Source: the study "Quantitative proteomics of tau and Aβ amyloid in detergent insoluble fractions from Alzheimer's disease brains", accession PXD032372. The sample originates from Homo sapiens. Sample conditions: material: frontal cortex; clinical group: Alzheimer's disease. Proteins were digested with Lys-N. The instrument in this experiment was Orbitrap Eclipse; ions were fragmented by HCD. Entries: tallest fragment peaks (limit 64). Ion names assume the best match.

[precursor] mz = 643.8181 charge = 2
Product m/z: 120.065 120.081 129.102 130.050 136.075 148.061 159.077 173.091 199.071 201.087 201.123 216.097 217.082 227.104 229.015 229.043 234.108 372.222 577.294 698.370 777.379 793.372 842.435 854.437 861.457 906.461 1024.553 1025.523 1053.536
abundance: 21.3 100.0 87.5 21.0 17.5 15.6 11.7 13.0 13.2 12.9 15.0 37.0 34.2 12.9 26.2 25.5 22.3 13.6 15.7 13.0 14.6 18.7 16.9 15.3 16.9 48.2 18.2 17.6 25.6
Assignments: y1 120.07, y2 234.11, b5 577.29, b7 793.37, b8 906.46, b9 1053.54, y2-H2O 216.10, y2-NH3 217.08, imm F 120.08
Likeliest peptide: KSTLM(ox)DTLFNT
Conf.: high, 99%
Modifications: oxidation on M5; Share of listed intensity explained: 45%; Bonds covered: 5 of 10; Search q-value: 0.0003; Residues whose order the peaks leave open: K1-M5, D6-T7